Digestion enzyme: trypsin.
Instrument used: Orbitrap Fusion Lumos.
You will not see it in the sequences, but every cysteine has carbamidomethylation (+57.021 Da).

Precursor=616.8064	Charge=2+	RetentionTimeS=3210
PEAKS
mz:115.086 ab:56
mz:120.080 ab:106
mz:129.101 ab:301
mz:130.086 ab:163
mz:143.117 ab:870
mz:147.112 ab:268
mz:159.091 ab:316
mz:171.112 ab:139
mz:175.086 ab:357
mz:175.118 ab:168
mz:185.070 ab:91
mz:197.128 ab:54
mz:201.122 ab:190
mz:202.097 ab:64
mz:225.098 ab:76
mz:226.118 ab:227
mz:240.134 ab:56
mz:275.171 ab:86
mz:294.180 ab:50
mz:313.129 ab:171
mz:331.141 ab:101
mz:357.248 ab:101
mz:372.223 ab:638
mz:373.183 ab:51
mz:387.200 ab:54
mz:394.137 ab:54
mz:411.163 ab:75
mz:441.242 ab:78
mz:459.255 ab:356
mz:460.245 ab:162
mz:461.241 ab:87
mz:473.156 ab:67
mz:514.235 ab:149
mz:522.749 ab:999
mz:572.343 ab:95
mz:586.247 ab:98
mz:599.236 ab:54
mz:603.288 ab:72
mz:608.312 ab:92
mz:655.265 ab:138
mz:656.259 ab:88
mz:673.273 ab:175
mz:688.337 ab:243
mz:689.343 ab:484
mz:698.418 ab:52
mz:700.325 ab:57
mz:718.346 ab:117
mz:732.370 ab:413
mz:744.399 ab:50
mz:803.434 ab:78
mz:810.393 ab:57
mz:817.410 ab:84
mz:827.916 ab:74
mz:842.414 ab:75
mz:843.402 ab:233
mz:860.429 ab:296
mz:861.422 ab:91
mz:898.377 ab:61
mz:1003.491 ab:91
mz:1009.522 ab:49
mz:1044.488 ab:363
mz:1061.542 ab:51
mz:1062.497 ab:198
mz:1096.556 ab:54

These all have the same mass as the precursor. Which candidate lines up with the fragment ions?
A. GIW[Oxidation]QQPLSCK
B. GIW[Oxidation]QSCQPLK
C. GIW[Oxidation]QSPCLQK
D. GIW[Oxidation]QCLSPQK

D, sequence GIW[Oxidation]QCLSPQK. Matches (b and y ions) = 6 for A, 7 for B, 7 for C and 10 for D.

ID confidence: strong, 90%
Ion assignments:
147.112: y1
275.171: y2
372.223: y3
459.255: y4
572.343: y5
732.370: y6
860.429: y7
1062.497: y8
171.112: b2
373.183: b3
129.101: y1-H2O
130.086: y1-NH3
441.242: y4-H2O
842.414: y7-H2O
843.402: y7-NH3
1044.488: y8-H2O
522.749: y8-H2O++
143.117: a2
201.122: internal LS
226.118: internal PQ
331.141: internal W[Oxidation]Q
159.091: W immonium